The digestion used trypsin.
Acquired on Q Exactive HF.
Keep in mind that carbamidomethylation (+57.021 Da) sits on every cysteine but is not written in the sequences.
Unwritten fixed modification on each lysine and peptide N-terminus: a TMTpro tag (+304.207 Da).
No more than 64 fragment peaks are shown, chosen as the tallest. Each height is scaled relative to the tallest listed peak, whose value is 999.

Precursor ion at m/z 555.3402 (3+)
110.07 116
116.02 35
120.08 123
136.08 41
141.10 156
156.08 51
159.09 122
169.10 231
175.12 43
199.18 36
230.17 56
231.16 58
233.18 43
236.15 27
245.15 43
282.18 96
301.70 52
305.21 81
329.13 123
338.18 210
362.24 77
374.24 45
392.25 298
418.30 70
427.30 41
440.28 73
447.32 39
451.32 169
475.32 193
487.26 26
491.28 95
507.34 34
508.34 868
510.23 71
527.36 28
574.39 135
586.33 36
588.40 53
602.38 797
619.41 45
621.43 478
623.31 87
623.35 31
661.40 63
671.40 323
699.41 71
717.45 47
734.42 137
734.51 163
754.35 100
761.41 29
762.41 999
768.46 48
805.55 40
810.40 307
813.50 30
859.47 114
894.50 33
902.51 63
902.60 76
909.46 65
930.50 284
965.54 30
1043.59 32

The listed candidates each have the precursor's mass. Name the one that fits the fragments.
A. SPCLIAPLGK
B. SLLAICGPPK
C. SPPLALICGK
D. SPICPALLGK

Result: D, SPICPALLGK.

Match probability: 0.99
Annotation: 451.32 is y1, 508.34 is y2, 621.43 is y3, 734.51 is y4, 805.55 is y5, 902.60 is y6, 392.25 is b1, 602.38 is b3, 762.41 is b4, 859.47 is b5, 930.50 is b6, 1043.59 is b7, 574.39 is a3, 734.42 is a4, 902.51 is a6, 141.10 is PA-CO internal, 169.10 is PA internal, 282.18 is PAL internal, 329.13 is CPA internal, 305.21 is cleaved tag